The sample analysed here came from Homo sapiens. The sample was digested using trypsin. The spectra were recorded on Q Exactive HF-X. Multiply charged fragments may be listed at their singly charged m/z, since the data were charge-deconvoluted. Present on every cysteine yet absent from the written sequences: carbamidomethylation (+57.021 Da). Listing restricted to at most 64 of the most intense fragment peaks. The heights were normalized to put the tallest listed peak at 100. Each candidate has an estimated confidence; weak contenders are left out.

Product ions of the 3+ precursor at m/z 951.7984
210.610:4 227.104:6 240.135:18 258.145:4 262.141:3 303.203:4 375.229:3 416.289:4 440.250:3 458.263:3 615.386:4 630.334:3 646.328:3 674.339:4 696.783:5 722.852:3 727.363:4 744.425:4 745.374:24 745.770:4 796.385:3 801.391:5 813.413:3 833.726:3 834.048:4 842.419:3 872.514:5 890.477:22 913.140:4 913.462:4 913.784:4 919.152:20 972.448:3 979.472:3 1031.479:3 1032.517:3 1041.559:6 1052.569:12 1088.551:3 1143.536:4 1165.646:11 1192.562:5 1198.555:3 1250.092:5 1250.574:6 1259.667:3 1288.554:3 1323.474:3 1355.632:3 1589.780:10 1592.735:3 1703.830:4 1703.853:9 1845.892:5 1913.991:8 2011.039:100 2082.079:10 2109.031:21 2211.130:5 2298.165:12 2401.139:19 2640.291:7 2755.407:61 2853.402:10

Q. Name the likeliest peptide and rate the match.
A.
1) KETVSEAPPLLFS[Phospho]DEEEKEAQLGVK [0.99]

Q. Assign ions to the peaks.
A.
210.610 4 ?
227.104 6 ?
240.135 18 b2-H2O
258.145 4 b2
262.141 3 ?
303.203 4 y3
375.229 3 ?
416.289 4 y4
440.250 3 b4-H2O
458.263 3 b4
615.386 4 y6
630.334 3 y11^2
646.328 3 ?
674.339 4 b6
696.783 5 ?
722.852 3 ?
727.363 4 b7-H2O
744.425 4 y7
745.374 24 b7
745.770 4 ?
796.385 3 ?
801.391 5 ?
813.413 3 b15-H3PO4^2
833.726 3 ?
834.048 4 ?
842.419 3 b8
872.514 5 y8
890.477 22 ?
913.140 4 ?
913.462 4 ?
913.784 4 ?
919.152 20 precursor-H3PO4^3
972.448 3 ?
979.472 3 ?
1031.479 3 ?
1032.517 3 ?
1041.559 6 y19-H3PO4^2
1052.569 12 b10
1088.551 3 ?
1143.536 4 ?
1165.646 11 b11
1192.562 5 ?
1198.555 3 y21^2
1250.092 5 ?
1250.574 6 ?
1259.667 3 y11
1288.554 3 ?
1323.474 3 ?
1355.632 3 ?
1589.780 10 ?
1592.735 3 ?
1703.830 4 ?
1703.853 9 y15-H3PO4
1845.892 5 ?
1913.991 8 y17-H3PO4
2011.039 100 y18-H3PO4
2082.079 10 y19-H3PO4
2109.031 21 y18
2211.130 5 y20-H3PO4
2298.165 12 y21-H3PO4
2401.139 19 ?
2640.291 7 ?
2755.407 61 ?
2853.402 10 precursor

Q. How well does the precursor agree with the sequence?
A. m/z calculated: 951.7984. Resulting error: 0.0 ppm.

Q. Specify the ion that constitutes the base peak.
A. The peak at m/z 2011.039 is assigned to y18-H3PO4, which represents the last 18 residues (PPLLFSDEEEKEAQLGVK), charge 1+ after loss of phosphoric acid.